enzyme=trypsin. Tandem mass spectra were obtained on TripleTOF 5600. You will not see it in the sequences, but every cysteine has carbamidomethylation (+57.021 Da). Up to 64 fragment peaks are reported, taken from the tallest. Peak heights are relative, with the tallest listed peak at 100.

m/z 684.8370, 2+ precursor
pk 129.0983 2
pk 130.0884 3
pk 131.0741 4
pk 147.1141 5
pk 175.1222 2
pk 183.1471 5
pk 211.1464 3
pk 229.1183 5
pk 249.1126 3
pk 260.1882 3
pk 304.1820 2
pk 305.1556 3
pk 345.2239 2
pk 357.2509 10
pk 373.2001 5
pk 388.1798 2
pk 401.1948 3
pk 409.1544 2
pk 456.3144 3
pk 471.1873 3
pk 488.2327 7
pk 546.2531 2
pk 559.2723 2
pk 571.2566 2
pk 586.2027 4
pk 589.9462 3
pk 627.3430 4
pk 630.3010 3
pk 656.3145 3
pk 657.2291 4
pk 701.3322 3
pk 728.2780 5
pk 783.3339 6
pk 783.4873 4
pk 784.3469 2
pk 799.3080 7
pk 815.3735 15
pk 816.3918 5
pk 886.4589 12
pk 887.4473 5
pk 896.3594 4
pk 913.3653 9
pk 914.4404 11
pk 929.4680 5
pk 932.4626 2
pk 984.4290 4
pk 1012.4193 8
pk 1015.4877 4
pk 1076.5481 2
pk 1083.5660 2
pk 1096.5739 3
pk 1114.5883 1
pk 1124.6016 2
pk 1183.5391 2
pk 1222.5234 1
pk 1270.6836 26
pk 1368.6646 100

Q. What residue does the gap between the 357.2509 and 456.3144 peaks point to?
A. The residue matching the gap of 99.0635 is valine (V), residue mass 99.0684.

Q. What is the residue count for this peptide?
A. 12 residues in total.

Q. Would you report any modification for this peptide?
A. Yes, the peptide is modified: phosphorylation on S3.

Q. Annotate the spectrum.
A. y1 (147.1141) | y3 (357.2509) | y4 (456.3144) | y8 (783.4873) | b2 (304.1820) | b4 (586.2027) | b5 (657.2291) | b6 (728.2780) | b7 (799.3080) | b8 (913.3653) | b9 (1012.4193) | y1-NH3 (130.0884) | y11-H3PO4 (1114.5883) | b3-H3PO4 (373.2001) | b4-H3PO4 (488.2327) | b5-H3PO4 (559.2723) | b6-H3PO4 (630.3010) | b7-H3PO4 (701.3322) | b8-H3PO4 (815.3735) | b9-H3PO4 (914.4404) | b11-H3PO4 (1124.6016) | a9 (984.4290) | prec (1368.6646)

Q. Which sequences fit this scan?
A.
1. RFS[+79.9663]DAAANVPIK [almost certain]

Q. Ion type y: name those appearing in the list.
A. y1, y3, y4 and y8.

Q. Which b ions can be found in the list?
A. b2, b4, b5, b6, b7, b8 and b9.

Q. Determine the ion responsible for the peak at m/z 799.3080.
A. The ion b7 gives the peak at m/z 799.3080; it corresponds to the first 7 residues (RFSDAAA), charge 1+.

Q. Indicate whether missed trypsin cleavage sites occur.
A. Cleavage did not occur after R1; the total is 1.